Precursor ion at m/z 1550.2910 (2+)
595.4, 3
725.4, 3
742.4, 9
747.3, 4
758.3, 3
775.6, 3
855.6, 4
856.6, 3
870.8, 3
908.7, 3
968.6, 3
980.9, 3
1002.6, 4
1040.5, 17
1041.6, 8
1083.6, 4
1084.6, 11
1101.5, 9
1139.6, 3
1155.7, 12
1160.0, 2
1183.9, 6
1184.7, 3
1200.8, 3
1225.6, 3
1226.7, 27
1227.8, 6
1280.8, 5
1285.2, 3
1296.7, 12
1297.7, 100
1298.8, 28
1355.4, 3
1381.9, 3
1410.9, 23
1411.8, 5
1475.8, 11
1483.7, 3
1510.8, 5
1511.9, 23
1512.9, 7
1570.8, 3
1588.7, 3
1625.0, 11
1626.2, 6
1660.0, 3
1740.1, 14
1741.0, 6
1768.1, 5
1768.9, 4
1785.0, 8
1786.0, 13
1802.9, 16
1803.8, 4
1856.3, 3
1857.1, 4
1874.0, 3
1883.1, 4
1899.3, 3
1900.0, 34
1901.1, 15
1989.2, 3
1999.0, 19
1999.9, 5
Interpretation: GYAVGGGNVLNVVC(cam)DLTIAADNAIFGQTGPK(+8)
Estimated confidence: 0.99
Calculated mass: 3098.5586 Da | Precursor error: +2.8 ppm | Explained intensity: 82% | Backbone bonds with an ion: 15 of 30 | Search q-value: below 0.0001 | Protein's organism: Staphylococcus aureus | Observed mass: 3098.567 Da | Stretches of unproven order: G1-V4, G5-N11, N22-A23, G26-K31
Explained peaks: y6 595.4; y7-NH3 725.4; y7 742.4; b9-NH3 758.3; y8 855.6; y8 isotope 856.6; b11 1002.6; y10 1040.5; y10 isotope 1041.6; b12-H2O 1083.6; b12-NH3 1084.6; b12 1101.5; y11 1155.7; b13 1200.8; y12 1226.7; y12 isotope 1227.8; y13 1297.7; y13 isotope 1298.8; y27^2 1355.4; y14 1410.9; y14 isotope 1411.8; b15 1475.8; y15 1511.9; y15 isotope 1512.9; b16-H2O 1570.8; y16 1625.0; y17 1740.1; y17 isotope 1741.0; b18-H2O 1785.0; b18-NH3 1786.0; b18 1802.9; b18 isotope 1803.8; b19 1874.0; y18 1900.0; y18 isotope 1901.1; y19 1999.0; y19 isotope 1999.9

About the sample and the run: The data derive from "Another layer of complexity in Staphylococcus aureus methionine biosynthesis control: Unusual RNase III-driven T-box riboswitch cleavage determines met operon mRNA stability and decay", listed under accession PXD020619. Sample origin: Staphylococcus aureus subsp. aureus str. Newman. Protease used: trypsin. Fragmented by CID. Fragment m/z values are accurate only to about 0.5.